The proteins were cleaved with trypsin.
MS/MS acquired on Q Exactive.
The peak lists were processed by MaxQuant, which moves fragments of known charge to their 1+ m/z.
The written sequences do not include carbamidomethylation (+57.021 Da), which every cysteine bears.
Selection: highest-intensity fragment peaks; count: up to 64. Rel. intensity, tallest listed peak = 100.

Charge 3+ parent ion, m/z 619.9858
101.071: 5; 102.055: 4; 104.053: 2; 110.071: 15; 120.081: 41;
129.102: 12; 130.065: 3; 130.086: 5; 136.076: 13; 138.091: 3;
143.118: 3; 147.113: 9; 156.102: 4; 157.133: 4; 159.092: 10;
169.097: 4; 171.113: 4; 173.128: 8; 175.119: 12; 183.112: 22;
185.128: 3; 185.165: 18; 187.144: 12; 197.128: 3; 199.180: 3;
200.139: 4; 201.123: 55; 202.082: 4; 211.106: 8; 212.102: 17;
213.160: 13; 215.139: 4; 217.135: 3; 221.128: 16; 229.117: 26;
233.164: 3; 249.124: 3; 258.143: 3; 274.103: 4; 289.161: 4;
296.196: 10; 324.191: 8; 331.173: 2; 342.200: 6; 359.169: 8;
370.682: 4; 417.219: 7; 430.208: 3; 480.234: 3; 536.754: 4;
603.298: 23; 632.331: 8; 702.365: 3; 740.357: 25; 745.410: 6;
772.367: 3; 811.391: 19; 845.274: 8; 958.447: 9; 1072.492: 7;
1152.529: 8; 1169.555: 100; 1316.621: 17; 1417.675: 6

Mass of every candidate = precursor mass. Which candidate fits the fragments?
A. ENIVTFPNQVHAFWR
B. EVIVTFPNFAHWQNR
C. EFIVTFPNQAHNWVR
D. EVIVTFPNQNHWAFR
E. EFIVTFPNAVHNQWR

Result: B, EVIVTFPNFAHWQNR.

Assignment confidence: 0.99
What each peak is: 101.07 [imm. Q], 102.06 [a1], 110.07 [imm. H], 120.08 [imm. F], 159.09 [imm. W], 175.12 [y1], 185.17 [int(VI-CO)], 201.12 [a2], 211.11 [b2-H2O], 212.10 [int(PN)], 213.16 [int(VI)], 221.13 [int(TF-CO)], 229.12 [b2], 249.12 [int(TF)], 289.16 [y2], 324.19 [b3-H2O], 342.20 [b3], 359.17 [int(FPN)], 370.68 [y5++], 417.22 [y3], 430.21 [int(PNFA)], 536.75 [y8++], 603.30 [y4], 740.36 [y5], 811.39 [y6], 1072.49 [y8], 1152.53 [y9-NH3], 1169.56 [y9], 1316.62 [y10], 1417.68 [y11]